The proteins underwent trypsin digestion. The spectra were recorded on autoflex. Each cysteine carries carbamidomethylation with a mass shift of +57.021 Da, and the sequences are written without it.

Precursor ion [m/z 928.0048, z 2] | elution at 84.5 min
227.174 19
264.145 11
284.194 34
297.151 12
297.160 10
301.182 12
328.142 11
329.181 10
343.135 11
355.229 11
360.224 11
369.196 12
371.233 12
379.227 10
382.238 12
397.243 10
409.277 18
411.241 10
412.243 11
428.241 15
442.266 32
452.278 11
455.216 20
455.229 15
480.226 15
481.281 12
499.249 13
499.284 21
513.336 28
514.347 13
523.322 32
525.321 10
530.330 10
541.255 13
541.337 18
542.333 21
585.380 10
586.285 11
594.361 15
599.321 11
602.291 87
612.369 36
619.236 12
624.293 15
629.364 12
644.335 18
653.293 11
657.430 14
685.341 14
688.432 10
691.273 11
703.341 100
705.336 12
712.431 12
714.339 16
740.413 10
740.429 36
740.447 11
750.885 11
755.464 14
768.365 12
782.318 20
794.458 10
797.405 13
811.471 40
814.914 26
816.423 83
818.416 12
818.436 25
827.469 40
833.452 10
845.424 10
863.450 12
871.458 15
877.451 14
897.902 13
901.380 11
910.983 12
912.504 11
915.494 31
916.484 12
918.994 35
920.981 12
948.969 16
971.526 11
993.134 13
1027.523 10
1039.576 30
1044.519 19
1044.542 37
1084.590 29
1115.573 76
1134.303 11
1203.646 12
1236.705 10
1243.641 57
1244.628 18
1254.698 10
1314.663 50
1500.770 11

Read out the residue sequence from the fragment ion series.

With m/z 928.0048 and charge 2+, the precursor has a neutral mass of 1853.995 Da.

y series | from C-terminus | start H2O + H+ (19.018):
y 455.229: +436.211 = an open gap
y 602.291: +147.062 = F
y 703.341: +101.050 = T
y 816.423: +113.082 = L/I
y 915.494: +99.071 = V
y 1044.542: +129.048 = E
y 1115.573: +71.031 = A
y 1243.641: +128.068 = Q
y 1314.663: +71.022 = A
y 1500.770: +186.107 = a gap that may be S + V (this step gives no order)
From the last y ion to the intact peptide (MH+): 354.23 = an open gap

For the b series, read from the N-terminus and start from a proton (1.007):
b2 227.174: +226.167 = a mass that would fit L/I + L/I
b3 284.194: +57.020 = G
b4 355.229: +71.035 = A
b5 442.266: +87.037 = S
b6 541.337: +99.071 = V
b7 612.369: +71.032 = A
b8 740.429: +128.060 = Q
b9 811.471: +71.042 = A
b11 1039.576: +228.105 = a gap that may be D + L/I, or E + V, or M + P, or N + N (this step gives no order)

What the steps support is (226.167 Da)GASVAQAEVLTF(436.211 Da); they leave the rest open. L is written for L/I.

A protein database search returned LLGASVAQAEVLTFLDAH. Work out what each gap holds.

Gap 226.167 -> LL (226.168)
Gap 436.211 -> LDAH (436.207)
Calculated mass 1853.989 Da; observed 1853.995 Da.

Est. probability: 0.99
Fragment matches: 227.174 -> b2, 284.194 -> b3, 329.181 -> int LGAS, 355.229 -> b4, 442.266 -> b5, 455.229 -> y4, 513.336 -> a6, 523.322 -> b6-H2O, 541.337 -> b6, 594.361 -> b7-H2O, 602.291 -> y5, 612.369 -> b7, 685.341 -> y6-H2O, 703.341 -> y6, 712.431 -> a8, 740.429 -> b8, 750.885 -> y14^2, 811.471 -> b9, 814.914 -> y16^2, 816.423 -> y7, 871.458 -> y17^2, 915.494 -> y8, 918.994 -> precursor-H2O^2, 1039.576 -> b11, 1044.542 -> y9, 1115.573 -> y10, 1236.705 -> b13-NH3, 1243.641 -> y11, 1314.663 -> y12, 1500.770 -> y14